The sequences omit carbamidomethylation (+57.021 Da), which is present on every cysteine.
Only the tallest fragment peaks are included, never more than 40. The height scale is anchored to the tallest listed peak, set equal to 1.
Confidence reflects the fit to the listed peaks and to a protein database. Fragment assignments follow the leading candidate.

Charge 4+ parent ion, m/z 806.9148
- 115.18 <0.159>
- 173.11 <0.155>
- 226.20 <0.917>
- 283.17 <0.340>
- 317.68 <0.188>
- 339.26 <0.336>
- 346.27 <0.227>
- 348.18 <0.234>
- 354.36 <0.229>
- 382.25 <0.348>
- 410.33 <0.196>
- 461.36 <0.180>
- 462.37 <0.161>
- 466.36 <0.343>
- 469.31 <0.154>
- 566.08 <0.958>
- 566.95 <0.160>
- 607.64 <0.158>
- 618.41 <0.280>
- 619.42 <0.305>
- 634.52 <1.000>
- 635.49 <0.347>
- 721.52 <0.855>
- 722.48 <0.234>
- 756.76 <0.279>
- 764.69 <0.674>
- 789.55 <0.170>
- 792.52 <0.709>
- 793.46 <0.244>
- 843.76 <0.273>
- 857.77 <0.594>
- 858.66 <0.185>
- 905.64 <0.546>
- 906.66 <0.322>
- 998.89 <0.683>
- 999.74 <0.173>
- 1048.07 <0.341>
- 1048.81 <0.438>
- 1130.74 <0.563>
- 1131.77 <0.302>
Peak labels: {"466.36": "y4", "634.52": "y6", "317.68": "y6++", "721.52": "y7", "792.52": "y8", "905.64": "y9", "1130.74": "y11", "756.76": "y15++", "173.11": "b2", "764.69": "b14++", "857.77": "b15++", "998.89": "b18++", "1048.07": "b19++", "469.31": "b5-H2O", "635.49": "y6 iso1", "722.48": "y7 iso1", "793.46": "y8 iso1", "906.66": "y9 iso1", "1131.77": "y11 iso1"}
Match: TALSNSPHSRYLAEWPQGVPQLASPAPGHR, 90%
Chemical formula: C143H218N44O42
Precursor error: +0.8 ppm
Matched intensity: 57%
Bonds covered: 10 of 29
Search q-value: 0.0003
Observed mass: 3223.630 Da
Residues the ladder does not order: T1-A2, L3-E14, P16-G18, P20-Q21, P25-A26, P27-R30

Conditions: Sample conditions: run type: standard; material: synthetic tryptic peptide pool. MS/MS on Orbitrap Fusion ETD, fragmentation by HCD. Fragment m/z values are accurate only to about 0.5. The sample consists of synthetic peptides.